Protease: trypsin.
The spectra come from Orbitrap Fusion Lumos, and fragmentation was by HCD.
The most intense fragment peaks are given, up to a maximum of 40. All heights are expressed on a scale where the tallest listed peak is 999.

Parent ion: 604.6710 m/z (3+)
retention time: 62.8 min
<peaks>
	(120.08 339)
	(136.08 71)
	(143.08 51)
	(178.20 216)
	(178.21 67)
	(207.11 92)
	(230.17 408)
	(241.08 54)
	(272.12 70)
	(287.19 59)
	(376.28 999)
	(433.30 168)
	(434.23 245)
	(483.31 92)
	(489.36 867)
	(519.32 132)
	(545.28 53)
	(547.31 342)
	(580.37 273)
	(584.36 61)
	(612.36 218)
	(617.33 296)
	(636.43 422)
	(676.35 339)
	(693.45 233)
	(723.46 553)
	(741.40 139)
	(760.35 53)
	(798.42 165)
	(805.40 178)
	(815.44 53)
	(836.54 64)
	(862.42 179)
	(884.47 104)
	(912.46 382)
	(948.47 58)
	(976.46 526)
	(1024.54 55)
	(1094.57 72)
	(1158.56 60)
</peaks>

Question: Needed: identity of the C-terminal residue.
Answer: Lysine, symbol K.

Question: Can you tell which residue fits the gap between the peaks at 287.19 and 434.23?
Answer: For a gap of 147.04, the match is methionine (M) with oxidation, with residue mass 147.04.

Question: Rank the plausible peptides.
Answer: [+229.1629]-GM[+15.9949]LEEGNLSFLK[+229.1629]
Assignment confidence: 99%

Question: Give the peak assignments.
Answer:
| m/z | ion |
|---|---|
| 120.08 | immonium F |
| 230.17 | tag ion |
| 287.19 | b1 |
| 376.28 | y1 |
| 434.23 | b2 |
| 483.31 | b3-CH4SO |
| 489.36 | y2 |
| 519.32 | a3 |
| 547.31 | b3 |
| 612.36 | b4-CH4SO |
| 636.43 | y3 |
| 676.35 | b4 |
| 723.46 | y4 |
| 741.40 | b5-CH4SO |
| 798.42 | b6-CH4SO |
| 805.40 | b5 |
| 836.54 | y5 |
| 862.42 | b6 |
| 912.46 | b7-CH4SO |
| 948.47 | a7 |
| 976.46 | b7 |
| 1158.56 | b9-H2O |

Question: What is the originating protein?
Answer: Caspase-8 (Casp8, O89110), residues 52 to 63.

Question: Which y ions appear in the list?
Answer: y1, y2, y3, y4 and y5.

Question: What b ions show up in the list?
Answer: b1, b2, b3, b4, b5, b6 and b7.

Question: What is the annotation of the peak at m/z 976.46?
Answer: m/z 976.46 is labelled b7, which refers to the first 7 residues (GMLEEGN), charge 1+.